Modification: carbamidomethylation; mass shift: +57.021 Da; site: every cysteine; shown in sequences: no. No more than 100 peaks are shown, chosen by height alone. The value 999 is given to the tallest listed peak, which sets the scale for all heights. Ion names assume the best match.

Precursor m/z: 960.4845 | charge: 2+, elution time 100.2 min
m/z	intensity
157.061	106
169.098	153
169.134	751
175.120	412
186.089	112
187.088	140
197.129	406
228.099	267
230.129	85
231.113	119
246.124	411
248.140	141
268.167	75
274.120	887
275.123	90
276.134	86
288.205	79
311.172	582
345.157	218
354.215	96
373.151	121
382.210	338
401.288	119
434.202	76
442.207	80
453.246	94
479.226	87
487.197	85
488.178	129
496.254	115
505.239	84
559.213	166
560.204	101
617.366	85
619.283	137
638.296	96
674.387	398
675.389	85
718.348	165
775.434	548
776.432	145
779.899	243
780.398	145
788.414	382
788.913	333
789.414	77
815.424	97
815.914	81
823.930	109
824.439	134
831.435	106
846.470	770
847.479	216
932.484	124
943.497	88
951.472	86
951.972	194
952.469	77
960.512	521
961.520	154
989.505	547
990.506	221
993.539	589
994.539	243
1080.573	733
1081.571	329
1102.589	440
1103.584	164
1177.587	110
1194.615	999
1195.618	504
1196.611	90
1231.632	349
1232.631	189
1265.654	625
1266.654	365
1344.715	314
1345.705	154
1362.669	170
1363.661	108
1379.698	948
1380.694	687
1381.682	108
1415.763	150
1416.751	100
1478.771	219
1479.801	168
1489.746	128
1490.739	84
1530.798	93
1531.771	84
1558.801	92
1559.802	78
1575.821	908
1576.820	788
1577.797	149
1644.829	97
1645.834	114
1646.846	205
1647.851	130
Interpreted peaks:
| m/z | ion |
|---|---|
| 1194.615 | y11 |
| 1379.698 | y13 |
| 1575.821 | y15 |
| 274.120 | b2 |
| 1576.820 | y15 13C |
| 846.470 | y8 |
| 169.134 | PV-CO internal |
| 1080.573 | y10 |
| 1380.694 | y13 13C |
| 1265.654 | y12 |
| 993.539 | y9 |
| 311.172 | PVN internal |
| 775.434 | y7 |
| 1195.618 | y11 13C |
| 175.120 | y1 |
| 246.124 | a2 |
| 197.129 | PV internal |
| 674.387 | y6 |
| 788.414 | y15^2 |
| 1266.654 | y12 13C |
| 382.210 | APVN internal |
| 788.913 | y15^2 13C |
| 1081.571 | y10 13C |
| 779.899 | y15-NH3^2 |
| 994.539 | y9 13C |
| 1478.771 | y14 |
| 345.157 | b3 |
| 847.479 | y8 13C |
| 1646.846 | y16 |
| 951.972 | parent-NH3^2 |
| 1362.669 | y13-NH3 |
| 169.098 | AP internal |
| 776.432 | y7 13C |
| 780.398 | y15-NH3^2 13C |
| 824.439 | y16^2 13C |
| 1647.851 | y16 13C |
| 401.288 | y3 |
| 496.254 | PVNAN internal |
| 186.089 | NA internal |
| 1177.587 | y11-NH3 |
| 823.930 | y16^2 |
| 1363.661 | y13-NH3 13C |
| 815.424 | y16-NH3^2 |
| 638.296 | b6-NH3 |
| 1558.801 | y15-NH3 |
| 1196.611 | y11 13C2 |
| 275.123 | b2 13C |
| 675.389 | y6 13C |
| 617.366 | y5 |
| 442.207 | b4 |
| 288.205 | y2 |
| 1559.802 | y15-NH3 13C |
| 789.414 | y15^2 13C2 |
| 952.469 | parent-NH3^2 13C |
| 268.167 | APV internal |
Peptide candidates:
- SWAPVNANSFATGSELLR | near certain, 99%
Error: +0.4 ppm
Intensity explained: 72%
Cleavages seen: 15 of 17
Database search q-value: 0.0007

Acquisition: Taxonomy: Bombyx mori. Sample conditions: material: whole animal; time: pupa, day 3 post-pupation; stage: pupa. Proteins were subjected to digestion with trypsin. Spectra were recorded on Orbitrap Exploris 480 using HCD fragmentation.